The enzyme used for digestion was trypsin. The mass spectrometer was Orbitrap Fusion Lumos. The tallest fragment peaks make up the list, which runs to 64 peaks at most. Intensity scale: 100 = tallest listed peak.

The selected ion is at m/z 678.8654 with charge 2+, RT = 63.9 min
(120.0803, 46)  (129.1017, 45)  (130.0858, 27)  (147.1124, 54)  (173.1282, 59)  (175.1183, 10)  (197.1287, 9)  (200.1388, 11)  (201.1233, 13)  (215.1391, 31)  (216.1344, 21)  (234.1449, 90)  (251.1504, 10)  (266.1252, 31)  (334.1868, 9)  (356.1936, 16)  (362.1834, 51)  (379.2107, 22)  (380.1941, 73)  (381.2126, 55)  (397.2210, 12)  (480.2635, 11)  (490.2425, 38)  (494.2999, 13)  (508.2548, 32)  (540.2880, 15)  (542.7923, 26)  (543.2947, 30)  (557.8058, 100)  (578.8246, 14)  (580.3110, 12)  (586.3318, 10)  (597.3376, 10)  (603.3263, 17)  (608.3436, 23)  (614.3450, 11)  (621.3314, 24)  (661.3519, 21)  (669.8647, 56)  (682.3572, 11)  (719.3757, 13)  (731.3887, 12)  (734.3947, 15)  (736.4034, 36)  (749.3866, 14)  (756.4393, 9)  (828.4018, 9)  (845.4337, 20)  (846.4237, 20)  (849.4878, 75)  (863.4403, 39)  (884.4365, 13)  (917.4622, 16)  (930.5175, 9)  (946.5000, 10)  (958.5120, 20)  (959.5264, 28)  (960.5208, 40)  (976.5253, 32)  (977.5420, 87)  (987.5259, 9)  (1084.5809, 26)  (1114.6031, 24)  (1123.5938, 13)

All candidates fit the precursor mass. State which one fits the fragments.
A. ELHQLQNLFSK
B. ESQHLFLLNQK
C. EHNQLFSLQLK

Which one? A, ELHQLQNLFSK.

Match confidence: 0.99
Matched peaks: F immonium = 120.0803; y1-H2O = 129.1017; y1-NH3 = 130.0858; y1 = 147.1124; a2 = 215.1391; y2-H2O = 216.1344; y2 = 234.1449; internal LH = 251.1504; internal HQ = 266.1252; internal LQN = 356.1936; b3-H2O = 362.1834; internal LHQ = 379.2107; b3 = 380.1941; y3 = 381.2126; y8-H2O++ = 480.2635; b4-H2O = 490.2425; y4 = 494.2999; b4 = 508.2548; y9++ = 557.8058; b5-H2O = 603.3263; y5 = 608.3436; y10++ = 614.3450; b5 = 621.3314; precursor-H2O++ = 669.8647; y6-NH3 = 719.3757; b6-H2O = 731.3887; y6 = 736.4034; b6 = 749.3866; b7-H2O = 845.4337; b7-NH3 = 846.4237; y7 = 849.4878; b7 = 863.4403; b8-H2O = 958.5120; y8-H2O = 959.5264; y8-NH3 = 960.5208; b8 = 976.5253; y8 = 977.5420; y9 = 1114.6031; b9 = 1123.5938
Looks chimeric with: TGIPGSSGLGSPLGR, charge 2, m/z 678.37; its peaks: y1 = 175.1183; y6 = 586.3318; y8 = 756.4393; y11 = 987.5259; y12 = 1084.5809